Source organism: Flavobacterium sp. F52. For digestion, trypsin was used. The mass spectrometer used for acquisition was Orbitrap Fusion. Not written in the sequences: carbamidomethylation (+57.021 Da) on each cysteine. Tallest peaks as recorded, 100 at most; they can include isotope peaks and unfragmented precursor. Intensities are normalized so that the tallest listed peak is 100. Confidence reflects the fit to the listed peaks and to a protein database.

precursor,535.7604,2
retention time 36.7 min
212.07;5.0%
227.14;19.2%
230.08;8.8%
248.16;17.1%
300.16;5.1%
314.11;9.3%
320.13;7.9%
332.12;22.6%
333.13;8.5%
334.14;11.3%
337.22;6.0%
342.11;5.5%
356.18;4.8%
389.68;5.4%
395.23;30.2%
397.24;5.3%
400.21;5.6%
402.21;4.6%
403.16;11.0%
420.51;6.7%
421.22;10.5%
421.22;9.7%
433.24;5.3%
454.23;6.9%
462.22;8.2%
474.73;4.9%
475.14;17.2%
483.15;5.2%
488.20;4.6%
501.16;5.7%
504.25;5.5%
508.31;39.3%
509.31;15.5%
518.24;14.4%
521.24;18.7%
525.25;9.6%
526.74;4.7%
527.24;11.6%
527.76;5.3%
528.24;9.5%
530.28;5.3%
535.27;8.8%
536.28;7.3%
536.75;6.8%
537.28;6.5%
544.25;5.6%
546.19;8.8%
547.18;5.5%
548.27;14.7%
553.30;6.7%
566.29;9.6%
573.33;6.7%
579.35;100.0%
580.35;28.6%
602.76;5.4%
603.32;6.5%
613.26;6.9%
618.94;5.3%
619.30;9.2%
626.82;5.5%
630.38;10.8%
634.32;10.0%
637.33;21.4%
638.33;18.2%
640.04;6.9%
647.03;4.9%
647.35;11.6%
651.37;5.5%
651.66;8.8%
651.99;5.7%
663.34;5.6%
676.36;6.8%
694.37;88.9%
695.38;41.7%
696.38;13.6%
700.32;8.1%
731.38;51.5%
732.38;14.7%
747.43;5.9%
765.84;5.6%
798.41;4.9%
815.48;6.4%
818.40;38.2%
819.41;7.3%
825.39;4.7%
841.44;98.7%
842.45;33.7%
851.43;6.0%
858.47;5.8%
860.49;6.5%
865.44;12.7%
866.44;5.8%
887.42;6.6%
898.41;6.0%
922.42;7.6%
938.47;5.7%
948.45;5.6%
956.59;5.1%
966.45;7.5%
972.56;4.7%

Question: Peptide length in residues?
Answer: Residue count: 9.

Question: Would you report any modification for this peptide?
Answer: No modification to report.

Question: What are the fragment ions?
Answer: y2 248.16, y3 395.23, y4 508.31, y5 579.35, y6 694.37, y7 841.44, y7^2 421.22, y6-18 676.36, b2-18 212.07, b4-17 475.14, b5-17 546.19, parent-17^2 527.24, internal FDA 334.14, internal ALFT 433.24, y4 M+1 509.31, b5-17 M+1 547.18, y5 M+1 580.35, y6 M+1 695.38, y6 M+2 696.38, y7 M+1 842.45

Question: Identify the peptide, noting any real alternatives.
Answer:
#1 DNFDALFTK, 0.99

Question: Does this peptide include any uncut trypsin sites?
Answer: No, none.

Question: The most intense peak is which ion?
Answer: m/z 579.35 = y5; the last 5 residues (ALFTK), charge 1+.

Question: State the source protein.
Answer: 3-methyl-2-oxobutanoate dehydrogenase (2-methylpropanoyl-transferring) (EH230_04950, A0A437U9P4, Flavobacterium columnare), residues 474 to 482; the same sequence is also encoded elsewhere (other genes: 1).

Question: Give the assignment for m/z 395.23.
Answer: The identity of the m/z 395.23 peak is y3: the last 3 residues (FTK), charge 1+.